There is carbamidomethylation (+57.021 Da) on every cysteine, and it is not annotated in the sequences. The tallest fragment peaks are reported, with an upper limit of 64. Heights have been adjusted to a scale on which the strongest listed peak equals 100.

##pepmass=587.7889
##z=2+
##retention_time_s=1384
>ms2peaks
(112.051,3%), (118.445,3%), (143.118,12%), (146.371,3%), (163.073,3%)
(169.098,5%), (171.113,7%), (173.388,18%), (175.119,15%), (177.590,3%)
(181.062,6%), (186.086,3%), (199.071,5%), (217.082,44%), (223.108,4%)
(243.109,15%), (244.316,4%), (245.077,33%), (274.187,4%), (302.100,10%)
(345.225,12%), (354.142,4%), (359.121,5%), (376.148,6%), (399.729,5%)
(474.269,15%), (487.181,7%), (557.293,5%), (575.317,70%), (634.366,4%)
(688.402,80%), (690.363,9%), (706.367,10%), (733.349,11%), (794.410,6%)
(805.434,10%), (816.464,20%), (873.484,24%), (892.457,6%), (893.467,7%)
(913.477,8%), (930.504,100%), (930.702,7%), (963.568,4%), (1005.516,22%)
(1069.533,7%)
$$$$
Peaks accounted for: 175.119 is y_1, 274.187 is y_2, 345.225 is y_3, 474.269 is y_4, 575.317 is y_5, 688.402 is y_6, 816.464 is y_7, 873.484 is y_8, 930.504 is y_9, 245.077 is b_2, 302.100 is b_3, 359.121 is b_4, 487.181 is b_5, 399.729 is y_7-H2O^2, 913.477 is y_9-NH3, 217.082 is a_2, 143.118 is internal AV-CO, 171.113 is internal AV, 186.086 is internal GQ, 243.109 is internal GGQ
Peptide call: DEGGQLTEAVR
Match probability: 99%
Mods: none | Theoretical neutral mass: 1173.5626 Da | Error: +0.6 ppm | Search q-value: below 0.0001 | Precursor neutral mass: 1173.563 Da | Specificity: one end was not made by the enzyme | Order not shown by the fragments: D1-E2

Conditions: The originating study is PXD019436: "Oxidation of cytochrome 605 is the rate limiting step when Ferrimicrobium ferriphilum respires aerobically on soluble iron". Sample: Ferrimicrobium acidiphilum DSM 19497. Experimental condition: run type: fraction series; strain: DSM 19497; material: cells; fraction: basic reverse phase fraction 01. Digested with trypsin. Acquisition details: instrument Orbitrap Fusion, fragmentation HCD.